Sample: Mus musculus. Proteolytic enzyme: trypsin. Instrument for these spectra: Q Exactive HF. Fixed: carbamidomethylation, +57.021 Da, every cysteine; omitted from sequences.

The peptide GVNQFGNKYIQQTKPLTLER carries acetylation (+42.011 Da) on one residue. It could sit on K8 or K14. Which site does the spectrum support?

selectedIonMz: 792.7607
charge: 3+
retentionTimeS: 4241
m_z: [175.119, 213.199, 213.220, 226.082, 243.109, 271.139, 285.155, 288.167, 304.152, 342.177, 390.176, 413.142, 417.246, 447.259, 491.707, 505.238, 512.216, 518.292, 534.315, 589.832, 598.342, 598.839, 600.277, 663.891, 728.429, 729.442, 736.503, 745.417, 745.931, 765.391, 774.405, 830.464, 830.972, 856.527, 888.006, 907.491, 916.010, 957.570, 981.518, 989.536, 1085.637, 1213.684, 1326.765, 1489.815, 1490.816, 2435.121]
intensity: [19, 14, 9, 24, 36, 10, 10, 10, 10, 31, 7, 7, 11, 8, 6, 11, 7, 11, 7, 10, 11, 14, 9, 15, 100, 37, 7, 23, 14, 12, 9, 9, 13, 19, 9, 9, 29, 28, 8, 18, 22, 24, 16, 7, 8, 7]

It sits on K8: GVNQFGNK[Acetyl]YIQQTKPLTLER. K8, not K14, is consistent with y12^2+ at 745.417, y8 at 957.570 and y10 at 1213.684.

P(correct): 99%
Explained peaks: y1 at 175.12; internal-NQ at 243.11; b3 at 271.14; internal-NK[Acetyl] at 285.16; internal-VNQ at 342.18; internal-NQF at 390.18; y3 at 417.25; internal-K[Acetyl]YI at 447.26; internal-GNK[Acetyl]Y at 505.24; y4 at 518.29; y9-18^2+ at 534.32; y10-18^2+ at 598.34; y10-17^2+ at 598.84; y11^2+ at 663.89; y6 at 728.43; y12^2+ at 745.42; y13^2+ at 830.46; y13^2+ iso1 at 830.97; y7 at 856.53; y15-17^2+ at 907.49; y15^2+ at 916.01; y8 at 957.57; y16^2+ at 989.54; y9 at 1085.64; y10 at 1213.68; y11 at 1326.77; y12 at 1489.82; y12 iso1 at 1490.82